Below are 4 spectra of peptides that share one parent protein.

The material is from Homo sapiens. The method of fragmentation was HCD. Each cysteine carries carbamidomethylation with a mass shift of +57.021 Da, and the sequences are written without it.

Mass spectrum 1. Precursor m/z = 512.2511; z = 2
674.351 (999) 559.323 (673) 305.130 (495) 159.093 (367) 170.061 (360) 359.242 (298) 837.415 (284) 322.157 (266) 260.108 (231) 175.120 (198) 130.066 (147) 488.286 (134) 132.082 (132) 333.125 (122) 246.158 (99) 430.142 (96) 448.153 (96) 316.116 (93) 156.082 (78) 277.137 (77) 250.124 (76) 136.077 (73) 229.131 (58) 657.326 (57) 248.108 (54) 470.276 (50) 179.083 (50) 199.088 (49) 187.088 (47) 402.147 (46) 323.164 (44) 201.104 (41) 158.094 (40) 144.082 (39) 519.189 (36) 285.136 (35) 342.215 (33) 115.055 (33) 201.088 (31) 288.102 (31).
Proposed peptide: WYDAEIAR, probability 99%
What each peak is:
674.351 (999)[y6+] 559.323 (673)[y5+] 305.130 (495)[n/a] 159.093 (367)[imm. W] 170.061 (360)[n/a] 359.242 (298)[y3+] 837.415 (284)[y7+] 322.157 (266)[a2+] 260.108 (231)[n/a] 175.120 (198)[y1+] 130.066 (147)[n/a] 488.286 (134)[y4+] 132.082 (132)[n/a] 333.125 (122)[n/a] 246.158 (99)[y2+] 430.142 (96)[n/a] 448.153 (96)[n/a] 316.116 (93)[int DAE] 156.082 (78)[n/a] 277.137 (77)[n/a] 250.124 (76)[n/a] 136.077 (73)[imm. Y] 229.131 (58)[y2-NH3+] 657.326 (57)[y6-NH3+] 248.108 (54)[n/a] 470.276 (50)[y4-H2O+] 179.083 (50)[n/a] 199.088 (49)[n/a] 187.088 (47)[n/a] 402.147 (46)[n/a] 323.164 (44)[n/a] 201.104 (41)[n/a] 158.094 (40)[y1-NH3+] 144.082 (39)[n/a] 519.189 (36)[n/a] 285.136 (35)[n/a] 342.215 (33)[y3-NH3+] 115.055 (33)[n/a] 201.088 (31)[int AE] 288.102 (31)[n/a].

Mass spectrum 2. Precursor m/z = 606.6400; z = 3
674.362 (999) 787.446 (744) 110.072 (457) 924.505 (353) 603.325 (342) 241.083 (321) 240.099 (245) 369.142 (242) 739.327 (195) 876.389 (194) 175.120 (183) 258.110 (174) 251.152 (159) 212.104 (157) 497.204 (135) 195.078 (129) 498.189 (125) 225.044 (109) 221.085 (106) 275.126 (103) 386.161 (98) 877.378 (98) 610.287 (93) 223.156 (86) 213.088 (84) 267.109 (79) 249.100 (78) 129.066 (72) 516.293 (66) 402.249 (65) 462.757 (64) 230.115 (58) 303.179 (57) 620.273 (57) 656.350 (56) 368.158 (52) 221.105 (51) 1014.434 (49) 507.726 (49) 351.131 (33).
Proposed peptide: QEQEIEHHLASNVQR, probability 99%
What each peak is:
674.362 (999)[y6+] 787.446 (744)[y7+] 110.072 (457)[imm. H] 924.505 (353)[y8+] 603.325 (342)[y5+] 241.083 (321)[b2-NH3+] 240.099 (245)[b2-H2O+] 369.142 (242)[b3-NH3+] 739.327 (195)[b6-H2O+] 876.389 (194)[b7-H2O+] 175.120 (183)[y1+] 258.110 (174)[b2+] 251.152 (159)[int HL] 212.104 (157)[n/a] 497.204 (135)[b4-H2O+] 195.078 (129)[n/a] 498.189 (125)[b4-NH3+] 225.044 (109)[n/a] 221.085 (106)[n/a] 275.126 (103)[int HH] 386.161 (98)[n/a] 877.378 (98)[b7-NH3+] 610.287 (93)[b5-H2O+] 223.156 (86)[int HL-CO] 213.088 (84)[n/a] 267.109 (79)[int EH] 249.100 (78)[int EH-H2O] 129.066 (72)[n/a] 516.293 (66)[y4+] 402.249 (65)[y3+] 462.757 (64)[y8++] 230.115 (58)[a2+] 303.179 (57)[y2+] 620.273 (57)[n/a] 656.350 (56)[y6-H2O+] 368.158 (52)[b3-H2O+] 221.105 (51)[n/a] 1014.434 (49)[b8-NH3+] 507.726 (49)[b8-NH3++] 351.131 (33)[n/a].

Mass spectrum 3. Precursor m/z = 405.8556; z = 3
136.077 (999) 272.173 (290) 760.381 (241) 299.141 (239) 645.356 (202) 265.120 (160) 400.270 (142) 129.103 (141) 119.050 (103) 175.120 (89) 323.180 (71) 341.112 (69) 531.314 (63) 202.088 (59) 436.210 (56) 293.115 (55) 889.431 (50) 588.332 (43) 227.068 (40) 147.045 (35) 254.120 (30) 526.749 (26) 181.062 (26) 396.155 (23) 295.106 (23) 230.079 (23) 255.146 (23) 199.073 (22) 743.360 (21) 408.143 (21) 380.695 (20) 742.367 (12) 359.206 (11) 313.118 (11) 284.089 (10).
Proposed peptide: YYEDGGMKPR, probability 99%
What each peak is:
136.077 (999)[imm. Y] 272.173 (290)[y2+] 760.381 (241)[y7+] 299.141 (239)[a2+] 645.356 (202)[y6+] 265.120 (160)[int YE-CO] 400.270 (142)[y3+] 129.103 (141)[n/a] 119.050 (103)[n/a] 175.120 (89)[y1+] 323.180 (71)[y6++] 341.112 (69)[n/a] 531.314 (63)[y4+] 202.088 (59)[n/a] 436.210 (56)[y8-H2O++] 293.115 (55)[int YE] 889.431 (50)[y8+] 588.332 (43)[y5+] 227.068 (40)[n/a] 147.045 (35)[n/a] 254.120 (30)[n/a] 526.749 (26)[y9++] 181.062 (26)[n/a] 396.155 (23)[n/a] 295.106 (23)[n/a] 230.079 (23)[int DGG] 255.146 (23)[y2-NH3+] 199.073 (22)[n/a] 743.360 (21)[y7-NH3+] 408.143 (21)[int YED] 380.695 (20)[y7++] 742.367 (12)[y7-H2O+] 359.206 (11)[n/a] 313.118 (11)[n/a] 284.089 (10)[n/a].

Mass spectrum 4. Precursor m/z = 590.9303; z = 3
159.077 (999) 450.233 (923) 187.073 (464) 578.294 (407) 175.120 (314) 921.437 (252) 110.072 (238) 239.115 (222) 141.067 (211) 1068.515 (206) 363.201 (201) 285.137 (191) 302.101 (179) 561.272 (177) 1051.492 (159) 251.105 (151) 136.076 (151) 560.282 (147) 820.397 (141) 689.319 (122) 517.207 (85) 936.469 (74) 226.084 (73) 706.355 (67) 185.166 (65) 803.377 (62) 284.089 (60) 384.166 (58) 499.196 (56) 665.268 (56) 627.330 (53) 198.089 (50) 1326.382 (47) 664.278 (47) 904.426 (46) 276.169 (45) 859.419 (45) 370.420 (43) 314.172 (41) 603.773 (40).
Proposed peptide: DADYTHFTNQQSSTR, probability 99%
What each peak is:
159.077 (999)[a2+] 450.233 (923)[y4+] 187.073 (464)[b2+] 578.294 (407)[y5+] 175.120 (314)[y1+] 921.437 (252)[y8+] 110.072 (238)[imm. H] 239.115 (222)[int TH] 141.067 (211)[n/a] 1068.515 (206)[y9+] 363.201 (201)[y3+] 285.137 (191)[int HF] 302.101 (179)[b3+] 561.272 (177)[y5-NH3+] 1051.492 (159)[y9-NH3+] 251.105 (151)[n/a] 136.076 (151)[imm. Y] 560.282 (147)[y5-H2O+] 820.397 (141)[y7+] 689.319 (122)[n/a] 517.207 (85)[int DYTH] 936.469 (74)[n/a] 226.084 (73)[n/a] 706.355 (67)[y6+] 185.166 (65)[n/a] 803.377 (62)[y7-NH3+] 284.089 (60)[b3-H2O+] 384.166 (58)[n/a] 499.196 (56)[n/a] 665.268 (56)[n/a] 627.330 (53)[n/a] 198.089 (50)[n/a] 1326.382 (47)[n/a] 664.278 (47)[n/a] 904.426 (46)[y8-NH3+] 276.169 (45)[y2+] 859.419 (45)[n/a] 370.420 (43)[n/a] 314.172 (41)[n/a] 603.773 (40)[n/a].

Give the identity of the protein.
Coiled-coil domain-containing protein 50 (CCDC50, Q8IVM0).

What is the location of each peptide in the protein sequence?
QEQEIEHHLASNVQR (34-48), YYEDGGMKPR (145-154), WYDAEIAR (173-180), DADYTHFTNQQSSTR (276-290).

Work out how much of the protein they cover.
Covered: 48 of 306 residues = 16%.